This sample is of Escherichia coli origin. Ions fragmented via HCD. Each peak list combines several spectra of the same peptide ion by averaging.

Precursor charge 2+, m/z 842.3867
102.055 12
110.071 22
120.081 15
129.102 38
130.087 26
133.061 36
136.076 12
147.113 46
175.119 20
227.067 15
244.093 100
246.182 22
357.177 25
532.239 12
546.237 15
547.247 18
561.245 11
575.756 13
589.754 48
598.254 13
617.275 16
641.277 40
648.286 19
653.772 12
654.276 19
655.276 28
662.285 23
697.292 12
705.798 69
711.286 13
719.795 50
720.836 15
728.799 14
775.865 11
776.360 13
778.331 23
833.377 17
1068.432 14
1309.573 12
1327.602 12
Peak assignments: y1+ at 147.113 | y2+ at 246.182 | y11+ at 1327.602 | b2+ at 244.093 | b3+ at 357.177 | y1-H2O+ at 129.102 | y1-NH3+ at 130.087 | y13-H2O++ at 775.865 | y13-NH3++ at 776.360 | b2-NH3+ at 227.067 | prec-H2O++ at 833.377 | Imm-E at 102.055
Assignment: DQLLENLQEGMEVK plus a potassium ion in place of a proton (+37.956 Da), site not determined, probability 90%
Organism: Escherichia coli